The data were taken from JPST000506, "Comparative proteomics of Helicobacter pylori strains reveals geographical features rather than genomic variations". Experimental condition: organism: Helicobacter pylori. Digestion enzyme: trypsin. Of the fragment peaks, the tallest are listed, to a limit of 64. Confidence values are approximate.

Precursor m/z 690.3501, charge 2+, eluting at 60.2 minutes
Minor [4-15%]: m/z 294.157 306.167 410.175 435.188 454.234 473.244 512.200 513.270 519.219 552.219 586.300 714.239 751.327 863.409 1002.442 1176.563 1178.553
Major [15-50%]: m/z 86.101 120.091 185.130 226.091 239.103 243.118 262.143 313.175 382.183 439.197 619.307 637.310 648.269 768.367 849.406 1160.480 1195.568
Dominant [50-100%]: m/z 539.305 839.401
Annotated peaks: y4 = 539.31, y6 +ND = 768.37, y7 +A = 839.40, y10 +ENL = 1195.57, b2 +AI = 185.13, y5-NH3 = 637.31, y6-NH3 = 751.33, y10-NH3 = 1178.55
Likeliest peptide: AIENLANDHNIR (strong)
Mods: none
Elemental formula: C57H94N20O20
Calculated monoisotopic mass: 1378.6953 Da
Precursor error: -7.0 ppm
Bond coverage: 4 of 11
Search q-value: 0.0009
Source protein: Transcription termination/antitermination protein NusG (nusG, P55976)
Protein positions: 20-31
Observed mass: 1378.686 Da
Order not shown by the fragments: A1-I2, E3-L5, N7-D8, H9-R12